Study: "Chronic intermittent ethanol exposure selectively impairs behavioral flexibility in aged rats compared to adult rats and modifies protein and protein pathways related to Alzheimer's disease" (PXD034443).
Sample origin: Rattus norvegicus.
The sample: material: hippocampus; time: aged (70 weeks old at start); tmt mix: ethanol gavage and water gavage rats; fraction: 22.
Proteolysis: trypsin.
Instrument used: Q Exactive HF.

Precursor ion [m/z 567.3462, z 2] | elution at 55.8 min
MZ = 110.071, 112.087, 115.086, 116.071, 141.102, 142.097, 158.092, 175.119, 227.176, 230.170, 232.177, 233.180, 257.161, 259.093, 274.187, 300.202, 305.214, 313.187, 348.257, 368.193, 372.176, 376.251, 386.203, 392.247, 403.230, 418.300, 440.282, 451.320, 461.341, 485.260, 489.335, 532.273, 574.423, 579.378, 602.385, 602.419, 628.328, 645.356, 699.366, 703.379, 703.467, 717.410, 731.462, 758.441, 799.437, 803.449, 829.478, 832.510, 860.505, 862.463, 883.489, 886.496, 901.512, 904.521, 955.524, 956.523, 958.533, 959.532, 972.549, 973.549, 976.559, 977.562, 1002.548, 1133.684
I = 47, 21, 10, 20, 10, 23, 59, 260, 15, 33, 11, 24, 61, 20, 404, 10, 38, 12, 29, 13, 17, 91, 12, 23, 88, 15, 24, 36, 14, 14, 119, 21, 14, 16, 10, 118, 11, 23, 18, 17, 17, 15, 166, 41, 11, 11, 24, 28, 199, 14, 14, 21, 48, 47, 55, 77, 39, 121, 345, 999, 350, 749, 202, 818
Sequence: (tmtpro)-ALLEEVR
Confidence in the match: 0.99
Elemental formula: C44[13C]7H89N11[15N]2O15 | Calculated mass: 1132.6777 Da | Precursor error: +0.2 ppm | Intensity explained: 43% | Cleavages seen: 6 of 6 | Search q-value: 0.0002 | Precursor neutral mass: 1132.678 Da | Stretches of unproven order: none
Ions assigned: immonium R-NH3 (112.087), y(1)-NH3 (158.092), y(1) (175.119), y(2)-NH3 (257.161), y(2) (274.187), whole tag (305.214), a(1) (348.257), int. LEE (372.176), b(1) (376.251), y(3)-NH3 (386.203), y(3) (403.230), a(2) (461.341), int. LLEE (485.260), b(2) (489.335), y(4) (532.273), a(3) (574.423), b(3) (602.419), y(5)-NH3 (628.328), y(5) (645.356), a(4) (703.467), b(4) (731.462), y(6) (758.441), a(5) (832.510), b(5) (860.505), p (1133.684)